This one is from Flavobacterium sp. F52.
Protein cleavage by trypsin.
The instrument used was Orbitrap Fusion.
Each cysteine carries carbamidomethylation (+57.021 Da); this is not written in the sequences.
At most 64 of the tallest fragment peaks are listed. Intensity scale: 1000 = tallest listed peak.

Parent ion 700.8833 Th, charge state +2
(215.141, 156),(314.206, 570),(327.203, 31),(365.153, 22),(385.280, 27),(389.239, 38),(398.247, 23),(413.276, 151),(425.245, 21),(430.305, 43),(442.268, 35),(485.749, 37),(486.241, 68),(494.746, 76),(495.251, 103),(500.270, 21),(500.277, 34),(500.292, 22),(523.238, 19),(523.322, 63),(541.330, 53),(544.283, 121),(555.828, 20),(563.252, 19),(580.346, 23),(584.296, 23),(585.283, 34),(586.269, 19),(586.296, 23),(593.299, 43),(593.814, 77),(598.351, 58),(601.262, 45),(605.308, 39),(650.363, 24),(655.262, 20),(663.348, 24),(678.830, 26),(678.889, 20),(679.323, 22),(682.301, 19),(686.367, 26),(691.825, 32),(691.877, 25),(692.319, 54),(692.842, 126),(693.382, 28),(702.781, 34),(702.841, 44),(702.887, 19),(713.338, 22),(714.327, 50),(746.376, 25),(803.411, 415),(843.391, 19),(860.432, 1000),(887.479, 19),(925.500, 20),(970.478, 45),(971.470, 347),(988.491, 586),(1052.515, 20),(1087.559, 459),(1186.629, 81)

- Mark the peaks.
  y3 = 389.239 | y5 = 605.308 | y7 = 803.411 | y8 = 860.432 | y9 = 988.491 | y9^2+ = 494.746 | y10 = 1087.559 | y10^2+ = 544.283 | y11 = 1186.629 | y11^2+ = 593.814 | y12^2+ = 650.363 | b2 = 215.141 | b3 = 314.206 | b4 = 413.276 | b5 = 541.330 | b6 = 598.351 | y9-H2O = 970.478 | y9-NH3 = 971.470 | y9-H2O^2+ = 485.749 | y9-NH3^2+ = 486.241 | b5-H2O = 523.322 | b6-H2O = 580.346 | a4 = 385.280 | prec-H2O^2+ = 691.877 | int. VVQ = 327.203

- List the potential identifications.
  {"TLVVQGPTTDIEK": 0.99}

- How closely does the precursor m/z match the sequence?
  Taking 700.8852 as the calculated m/z, the error equals -2.7 ppm.

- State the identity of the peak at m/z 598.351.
  The peak at m/z 598.351 is b6: the first 6 residues (TLVVQG), charge 1+.

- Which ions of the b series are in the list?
  b2, b3, b4, b5 and b6.

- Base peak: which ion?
  Assignment for m/z 860.432: y8, i.e. the last 8 residues (GPTTDIEK), charge 1+.